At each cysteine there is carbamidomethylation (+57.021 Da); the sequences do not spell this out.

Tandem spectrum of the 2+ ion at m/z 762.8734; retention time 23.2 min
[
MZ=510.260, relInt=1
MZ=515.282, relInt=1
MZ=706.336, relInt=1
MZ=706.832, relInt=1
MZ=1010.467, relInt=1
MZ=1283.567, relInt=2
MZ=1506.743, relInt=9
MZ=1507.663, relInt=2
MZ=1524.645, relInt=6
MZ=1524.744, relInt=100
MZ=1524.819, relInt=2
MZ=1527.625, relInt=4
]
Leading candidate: LKDGTELEETFDK
Reliability: 0.90
Monoisotopic mass: 1523.7355 Da
Bond coverage: 4 of 12
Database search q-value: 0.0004
Stretches of unproven order: D3-T5, E6-E9, T10-K13
Ions assigned: y4 510.26 | b5 515.28 | y12(2+) 706.34 | y12(2+) 13C 706.83 | y8 1010.47 | y11 1283.57 | parent 1524.74

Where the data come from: Sample details: organism: Oncorhynchus mykiss. Digestion: trypsin. The mass spectrometer was timsTOF Pro.